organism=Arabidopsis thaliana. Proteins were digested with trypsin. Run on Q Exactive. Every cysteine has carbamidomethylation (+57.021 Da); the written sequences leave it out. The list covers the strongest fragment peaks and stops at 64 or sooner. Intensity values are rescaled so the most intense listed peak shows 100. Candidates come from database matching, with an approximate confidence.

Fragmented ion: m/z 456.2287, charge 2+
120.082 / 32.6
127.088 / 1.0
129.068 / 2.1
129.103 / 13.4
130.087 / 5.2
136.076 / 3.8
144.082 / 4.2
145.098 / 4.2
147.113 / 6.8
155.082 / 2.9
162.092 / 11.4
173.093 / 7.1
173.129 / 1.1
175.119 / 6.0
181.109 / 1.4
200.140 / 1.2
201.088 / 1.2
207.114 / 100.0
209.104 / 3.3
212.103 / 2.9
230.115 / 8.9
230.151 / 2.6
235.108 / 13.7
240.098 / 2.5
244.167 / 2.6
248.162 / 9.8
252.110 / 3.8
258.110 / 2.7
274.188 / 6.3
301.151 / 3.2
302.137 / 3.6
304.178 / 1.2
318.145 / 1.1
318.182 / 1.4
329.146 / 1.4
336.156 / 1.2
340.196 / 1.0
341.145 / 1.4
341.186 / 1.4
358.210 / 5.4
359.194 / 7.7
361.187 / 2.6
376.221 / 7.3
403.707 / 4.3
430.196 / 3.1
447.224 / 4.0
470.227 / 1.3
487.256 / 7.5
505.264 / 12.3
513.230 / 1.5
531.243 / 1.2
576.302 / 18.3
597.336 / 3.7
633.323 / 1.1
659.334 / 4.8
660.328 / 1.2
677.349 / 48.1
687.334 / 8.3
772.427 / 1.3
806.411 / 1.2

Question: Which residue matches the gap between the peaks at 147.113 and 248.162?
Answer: The match is threonine (T): gap 101.049, residue mass 101.048.

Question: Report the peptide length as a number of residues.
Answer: Its length is 8 residues.

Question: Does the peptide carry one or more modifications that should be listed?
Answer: None to report.

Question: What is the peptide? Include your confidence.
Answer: SFTAEQTK
Conf.: confident, 99%

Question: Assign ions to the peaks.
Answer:
  120.08 imm(F)
  129.10 y1-H2O
  130.09 y1-NH3
  145.10 int(TA-CO)
  147.11 y1
  155.08 int(TA-H2O)
  173.09 int(TA)
  201.09 int(AE)
  207.11 a2
  212.10 int(QT-H2O)
  230.12 int(QT)
  230.15 y2-H2O
  235.11 b2
  240.10 int(EQ-H2O)
  248.16 y2
  258.11 int(EQ)
  302.14 int(TAE)
  318.15 b3-H2O
  329.15 int(AEQ)
  336.16 b3
  358.21 y3-H2O
  359.19 y3-NH3
  376.22 y3
  403.71 y7-H2O^2+
  430.20 int(TAEQ)
  447.22 precursor-H2O^2+
  487.26 y4-H2O
  505.26 y4
  576.30 y5
  659.33 y6-H2O
  660.33 y6-NH3
  677.35 y6
  806.41 y7-H2O

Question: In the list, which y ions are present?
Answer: y1, y2, y3, y4, y5 and y6.

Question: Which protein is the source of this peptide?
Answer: TOM1-like protein 1 (TOL1, Q9LFL3), residues 227 to 234; number of other genes with the same peptide: 2.